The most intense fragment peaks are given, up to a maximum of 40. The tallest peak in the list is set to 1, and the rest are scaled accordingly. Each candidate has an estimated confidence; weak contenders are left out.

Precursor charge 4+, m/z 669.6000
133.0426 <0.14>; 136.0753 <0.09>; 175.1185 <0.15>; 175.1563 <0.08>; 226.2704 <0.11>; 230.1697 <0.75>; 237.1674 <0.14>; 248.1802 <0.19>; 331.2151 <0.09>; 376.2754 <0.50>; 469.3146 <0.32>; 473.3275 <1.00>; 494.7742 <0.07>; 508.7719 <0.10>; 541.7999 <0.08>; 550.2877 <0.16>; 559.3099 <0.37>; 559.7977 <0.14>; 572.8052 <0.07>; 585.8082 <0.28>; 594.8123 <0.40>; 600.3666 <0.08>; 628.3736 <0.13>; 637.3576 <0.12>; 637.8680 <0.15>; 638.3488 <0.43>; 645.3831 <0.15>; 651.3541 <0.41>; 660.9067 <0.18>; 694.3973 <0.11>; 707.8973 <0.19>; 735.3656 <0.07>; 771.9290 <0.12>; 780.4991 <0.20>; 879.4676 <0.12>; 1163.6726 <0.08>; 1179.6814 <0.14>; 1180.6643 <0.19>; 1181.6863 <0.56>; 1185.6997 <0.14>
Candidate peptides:
1) [TMT6plex]-TTVYQGHTALLQC[Carbamidomethyl]EAQGDPK[TMT6plex] (99%)
Mods: a TMT 6/10/11-plex tag on the N-terminus, carbamidomethylation on C13 and a TMT 6/10/11-plex tag on K20
Chemical formula: C110[13C]8H189N29[15N]2O37S
Calculated monoisotopic mass: 2674.3790 Da
Error: -3.0 ppm
Matched intensity: 54%
Backbone bonds with an ion: 11 of 19
Source protein: Inactive tyrosine-protein kinase 7 (PTK7, Q13308)
Protein positions: 601-620
Peak annotations:
imm. C(cam)	133.0426
imm. Y	136.0753
tag ion	230.1697
y2²⁺	237.1674
b1	331.2151
y1	376.2754
y2	473.3275
b7²⁺	508.7719
b8-H2O²⁺	550.2877
b9-H2O²⁺	585.8082
b9²⁺	594.8123
y4	645.3831
b10²⁺	651.3541
b4	694.3973
b11²⁺	707.8973
b12²⁺	771.9290
b6	879.4676

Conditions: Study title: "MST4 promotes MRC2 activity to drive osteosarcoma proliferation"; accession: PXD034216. Organism: Homo sapiens. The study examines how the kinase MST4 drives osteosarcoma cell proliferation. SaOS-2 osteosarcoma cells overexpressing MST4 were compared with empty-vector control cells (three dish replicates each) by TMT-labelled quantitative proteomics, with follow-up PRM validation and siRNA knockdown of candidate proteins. Sample conditions: strain: SaOS-2; material: osteosarcoma cells; tmt mix: MST4 overexpression and empty vector control, three replicates each. The protein sample was treated with trypsin for digestion. MS/MS on Orbitrap Fusion, fragmentation by HCD.